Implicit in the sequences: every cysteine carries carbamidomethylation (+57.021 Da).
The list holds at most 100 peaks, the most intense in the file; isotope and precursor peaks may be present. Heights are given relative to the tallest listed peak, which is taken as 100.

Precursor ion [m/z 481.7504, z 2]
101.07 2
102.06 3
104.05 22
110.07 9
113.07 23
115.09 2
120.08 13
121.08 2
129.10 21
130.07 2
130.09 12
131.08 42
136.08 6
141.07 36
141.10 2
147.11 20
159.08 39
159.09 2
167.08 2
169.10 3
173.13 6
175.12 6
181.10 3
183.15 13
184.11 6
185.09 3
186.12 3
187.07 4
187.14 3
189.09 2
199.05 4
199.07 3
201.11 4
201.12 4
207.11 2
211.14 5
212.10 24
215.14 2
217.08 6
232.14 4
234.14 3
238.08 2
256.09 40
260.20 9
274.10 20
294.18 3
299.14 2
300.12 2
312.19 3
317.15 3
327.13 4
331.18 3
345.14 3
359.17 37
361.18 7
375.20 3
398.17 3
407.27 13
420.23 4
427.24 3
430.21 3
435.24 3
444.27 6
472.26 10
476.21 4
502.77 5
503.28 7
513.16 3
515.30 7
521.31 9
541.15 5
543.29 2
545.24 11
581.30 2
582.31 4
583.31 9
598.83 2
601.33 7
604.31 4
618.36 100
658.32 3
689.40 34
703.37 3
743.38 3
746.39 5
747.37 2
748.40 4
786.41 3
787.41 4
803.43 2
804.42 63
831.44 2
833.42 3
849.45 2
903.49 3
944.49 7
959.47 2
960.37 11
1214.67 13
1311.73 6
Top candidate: GTDAPNFLK
ID confidence: 99%
PTMs: none; Chemical formula: C43H67N11O14; Calculated mass: 961.4869 Da; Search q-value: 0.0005; Order not fixed by the main ion series: G1-T2
Interpreted peaks:
120.08 immonium F
121.08 immonium F 13C
129.10 y1-H2O
130.09 y1-NH3
131.08 a2
141.07 b2-H2O
141.10 int AP-CO
147.11 y1
159.08 b2
169.10 int AP
184.11 int PN-CO
187.07 int DA
189.09 int TD-CO
199.07 int TD-H2O
212.10 int PN
217.08 int TD
256.09 b3-H2O
260.20 y2
274.10 b3
317.15 a4
327.13 b4-H2O
345.14 b4
359.17 int PNF
398.17 int DAPN
407.27 y3
430.21 int APNF
472.26 int PNFL
521.31 y4
601.33 y5-NH3
618.36 y5
689.40 y6
786.41 y7-H2O
787.41 y7-NH3
804.42 y7

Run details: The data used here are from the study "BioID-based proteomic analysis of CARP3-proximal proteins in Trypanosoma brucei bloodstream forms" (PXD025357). The sample analysed here came from Trypanosoma brucei. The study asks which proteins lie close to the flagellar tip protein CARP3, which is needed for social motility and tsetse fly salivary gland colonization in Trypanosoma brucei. Conditions of this sample: material: cells; time: bloodstream form. Peptides were generated by digestion with trypsin. For these measurements the instrument was Q Exactive. The peak lists were processed by MaxQuant, which moves fragments of known charge to their 1+ m/z.